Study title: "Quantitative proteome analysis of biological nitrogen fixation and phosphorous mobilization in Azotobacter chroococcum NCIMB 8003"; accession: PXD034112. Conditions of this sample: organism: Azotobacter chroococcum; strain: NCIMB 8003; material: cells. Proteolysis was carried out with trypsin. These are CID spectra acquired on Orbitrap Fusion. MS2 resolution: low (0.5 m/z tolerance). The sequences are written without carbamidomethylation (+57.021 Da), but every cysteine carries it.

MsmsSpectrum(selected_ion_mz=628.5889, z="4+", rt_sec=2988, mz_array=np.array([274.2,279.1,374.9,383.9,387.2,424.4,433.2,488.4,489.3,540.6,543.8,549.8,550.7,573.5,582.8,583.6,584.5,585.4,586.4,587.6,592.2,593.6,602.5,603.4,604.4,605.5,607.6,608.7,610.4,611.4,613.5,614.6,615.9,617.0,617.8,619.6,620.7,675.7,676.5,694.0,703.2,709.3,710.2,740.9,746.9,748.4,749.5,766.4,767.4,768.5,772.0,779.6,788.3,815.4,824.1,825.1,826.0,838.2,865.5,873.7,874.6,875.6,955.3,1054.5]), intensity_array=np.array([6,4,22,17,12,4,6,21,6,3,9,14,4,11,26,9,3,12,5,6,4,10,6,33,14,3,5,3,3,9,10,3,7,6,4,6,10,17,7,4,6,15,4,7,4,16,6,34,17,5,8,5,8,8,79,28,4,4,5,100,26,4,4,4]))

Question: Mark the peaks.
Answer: 274.2 y2 +VR, 387.2 y3 +I, 488.4 y4 +T, 603.4 y5 +D, 766.4 y6 +Y, 383.9 y6 2+, 865.5 y7 +V, 824.1 b16 2+, 549.8 b16 3+, 873.7 b17 2+ +V, 709.3 b20 3+ +YDT, 585.4 y5-H2O, 748.4 y6-H2O, 675.7 b19 3+ or y18-H2O 3+, 489.3 y4 isotope, 604.4 y5 isotope, 767.4 y6 isotope

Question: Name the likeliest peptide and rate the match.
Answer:
1) VVGDVIGKYHPHGDTAVYDTIVR (confidence 0.99)

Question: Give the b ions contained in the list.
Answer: b16, b17 and b20.

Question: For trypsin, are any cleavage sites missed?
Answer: 1 found, after K8.

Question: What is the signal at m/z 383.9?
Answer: Peak m/z 383.9 -> y6 2+: the last 6 residues (YDTIVR), charge 2+.

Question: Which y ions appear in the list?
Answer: y2, y3, y4, y5, y6 and y7.